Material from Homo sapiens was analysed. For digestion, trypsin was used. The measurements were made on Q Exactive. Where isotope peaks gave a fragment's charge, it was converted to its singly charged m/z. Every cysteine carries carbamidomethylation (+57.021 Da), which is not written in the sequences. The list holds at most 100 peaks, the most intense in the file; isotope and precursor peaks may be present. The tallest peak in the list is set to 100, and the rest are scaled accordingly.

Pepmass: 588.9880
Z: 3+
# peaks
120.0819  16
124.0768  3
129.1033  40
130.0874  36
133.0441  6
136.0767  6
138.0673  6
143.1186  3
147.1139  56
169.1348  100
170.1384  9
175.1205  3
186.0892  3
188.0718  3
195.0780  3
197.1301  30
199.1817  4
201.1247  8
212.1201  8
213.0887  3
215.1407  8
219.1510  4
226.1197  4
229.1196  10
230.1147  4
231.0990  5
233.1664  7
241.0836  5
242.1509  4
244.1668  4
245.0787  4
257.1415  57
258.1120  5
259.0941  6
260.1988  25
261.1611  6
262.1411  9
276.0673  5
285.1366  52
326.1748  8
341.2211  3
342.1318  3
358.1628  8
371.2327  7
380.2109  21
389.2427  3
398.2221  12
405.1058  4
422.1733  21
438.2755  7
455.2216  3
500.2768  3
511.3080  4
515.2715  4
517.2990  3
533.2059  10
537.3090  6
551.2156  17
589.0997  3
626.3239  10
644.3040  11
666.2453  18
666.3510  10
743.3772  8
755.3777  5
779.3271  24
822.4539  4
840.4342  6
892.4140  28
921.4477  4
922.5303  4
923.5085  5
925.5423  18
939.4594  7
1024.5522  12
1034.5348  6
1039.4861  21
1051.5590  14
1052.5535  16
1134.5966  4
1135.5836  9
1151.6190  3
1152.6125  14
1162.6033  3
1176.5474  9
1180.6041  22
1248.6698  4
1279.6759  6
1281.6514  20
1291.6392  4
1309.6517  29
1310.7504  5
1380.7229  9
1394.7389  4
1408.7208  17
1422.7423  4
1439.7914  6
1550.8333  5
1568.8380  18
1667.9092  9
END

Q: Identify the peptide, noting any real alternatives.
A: PVEETQRPPTLQEIK (0.99)

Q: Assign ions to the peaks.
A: y1-H2O at 129.1033, y1-NH3 at 130.0874, y1 at 147.1139, a2 at 169.1348, a2 13C at 170.1384, b2 at 197.1301, y2 at 260.1988, b3 at 326.1748, internal VEE at 358.1628, y3-H2O at 371.2327, y3 at 389.2427, b4 at 455.2216, y4-NH3 at 500.2768, y4 at 517.2990, internal PPTLQ at 537.3090, internal PPTLQE at 666.3510, b7 at 840.4342, y8 at 925.5423, b9 at 1034.5348, b10 at 1135.5836, b11 at 1248.6698, y11 at 1310.7504, y12 at 1439.7914, y13-H2O at 1550.8333, y13 at 1568.8380, y14 at 1667.9092

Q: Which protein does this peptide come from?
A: Ras association domain-containing protein 5 (RASSF5, Q8WWW0), residues 198 to 212.

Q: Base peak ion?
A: m/z 169.1348, ion a2, the first 2 residues (PV), charge 1+, minus CO.